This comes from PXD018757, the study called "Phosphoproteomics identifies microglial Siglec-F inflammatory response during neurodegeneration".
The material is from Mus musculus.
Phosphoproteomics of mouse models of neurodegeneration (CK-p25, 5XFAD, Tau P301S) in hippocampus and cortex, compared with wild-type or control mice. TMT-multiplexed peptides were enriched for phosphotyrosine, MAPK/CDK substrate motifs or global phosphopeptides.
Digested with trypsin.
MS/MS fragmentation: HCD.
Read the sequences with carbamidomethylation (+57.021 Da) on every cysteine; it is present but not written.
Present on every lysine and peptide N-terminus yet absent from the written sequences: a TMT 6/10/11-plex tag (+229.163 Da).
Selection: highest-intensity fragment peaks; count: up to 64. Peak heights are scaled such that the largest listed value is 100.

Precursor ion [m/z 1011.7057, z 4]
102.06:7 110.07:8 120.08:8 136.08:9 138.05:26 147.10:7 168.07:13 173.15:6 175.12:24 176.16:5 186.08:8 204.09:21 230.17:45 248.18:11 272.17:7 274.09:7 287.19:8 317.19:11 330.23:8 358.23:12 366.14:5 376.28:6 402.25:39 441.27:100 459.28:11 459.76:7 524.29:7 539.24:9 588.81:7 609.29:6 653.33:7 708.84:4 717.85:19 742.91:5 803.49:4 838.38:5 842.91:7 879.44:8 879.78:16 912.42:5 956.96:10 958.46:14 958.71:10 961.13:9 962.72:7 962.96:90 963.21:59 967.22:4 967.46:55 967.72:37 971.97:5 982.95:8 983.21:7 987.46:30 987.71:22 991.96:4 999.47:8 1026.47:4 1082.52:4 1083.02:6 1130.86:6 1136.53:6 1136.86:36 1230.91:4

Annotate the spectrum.
175.12: y(1) +R
317.19: y(3) +AA
803.49: y(5) +KE
402.25: y(5)^2+
459.76: y(6)^2+ +D
524.29: y(7)^2+ +E
588.81: y(8)^2+ +E
653.33: y(9)^2+ +E
717.85: y(10)^2+ +E
287.19: b(1) +G
358.23: b(2) +A
539.24: b(3) +T[+79.9663]
708.84: y(10)-H2O^2+
838.38: y(13)-H3PO4^2+
1082.52: y(17)-H3PO4^2+
441.27: b(3)-H3PO4
842.91: b(12)-H3PO4^2+
956.96: b(14)-H3PO4^2+
330.23: a(2)
102.06: immonium E
120.08: immonium F
230.17: cleaved tag
1083.02: y(17)-H3PO4^2+ isotope

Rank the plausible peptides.
GAT[+79.9663]PAEDDEDKDIDLFGS[+79.9663]DEEEEDKEAAR
How sure: high

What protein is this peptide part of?
Elongation factor 1-delta (Eef1d, P57776), residues 145 to 173.

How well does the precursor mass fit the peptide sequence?
The computed m/z is 1011.6998; the error is therefore +5.8 ppm.